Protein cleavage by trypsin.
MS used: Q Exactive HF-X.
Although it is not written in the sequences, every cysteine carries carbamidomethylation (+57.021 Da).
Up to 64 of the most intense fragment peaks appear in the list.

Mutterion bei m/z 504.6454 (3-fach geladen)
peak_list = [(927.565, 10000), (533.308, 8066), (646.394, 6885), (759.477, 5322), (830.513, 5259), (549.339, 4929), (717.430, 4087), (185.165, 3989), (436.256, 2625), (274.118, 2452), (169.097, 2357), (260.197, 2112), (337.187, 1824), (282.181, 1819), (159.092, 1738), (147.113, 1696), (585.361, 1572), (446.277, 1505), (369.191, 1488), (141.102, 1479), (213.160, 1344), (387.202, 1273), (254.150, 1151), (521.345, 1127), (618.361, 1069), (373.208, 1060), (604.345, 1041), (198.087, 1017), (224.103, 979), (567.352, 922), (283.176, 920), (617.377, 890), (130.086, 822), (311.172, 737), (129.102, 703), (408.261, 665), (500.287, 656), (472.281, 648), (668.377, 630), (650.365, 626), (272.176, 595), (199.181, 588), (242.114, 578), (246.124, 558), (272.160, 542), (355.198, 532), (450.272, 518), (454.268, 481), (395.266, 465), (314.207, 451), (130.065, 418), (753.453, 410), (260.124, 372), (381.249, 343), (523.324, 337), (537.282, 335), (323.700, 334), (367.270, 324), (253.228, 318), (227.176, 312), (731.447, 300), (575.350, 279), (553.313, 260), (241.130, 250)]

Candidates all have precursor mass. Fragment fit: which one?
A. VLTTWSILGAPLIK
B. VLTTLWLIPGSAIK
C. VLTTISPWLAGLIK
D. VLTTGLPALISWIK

D = VLTTGLPALISWIK. In terms of matched b and y ions, the counts are 5 for A, 5 for B, 5 for C and 15 for D.

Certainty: confident
Annotation: 147.113 (y1); 260.197 (y2); 446.277 (y3); 533.308 (y4); 646.394 (y5); 323.700 (y5++); 759.477 (y6); 830.513 (y7); 927.565 (y8); 549.339 (y10++); 213.160 (b2); 314.207 (b3); 472.281 (b5); 585.361 (b6); 753.453 (b8); 129.102 (y1-H2O); 130.086 (y1-NH3); 454.268 (b5-H2O); 567.352 (b6-H2O); 185.165 (a2); 141.102 (PA-CO internal); 169.097 (PA internal); 199.181 (LI-CO internal); 227.176 (LI internal); 242.114 (TTG-H2O internal); 246.124 (SW-CO internal); 254.150 (TGL-H2O internal); 260.124 (TTG internal); 272.160 (TGL internal); 274.118 (SW internal); 282.181 (LPA internal); 369.191 (ISW-H2O internal); 373.208 (LTTG internal); 387.202 (ISW internal); 395.266 (LPAL internal); 500.287 (LISW internal); 668.377 (PALISW internal); 159.092 (Imm-W)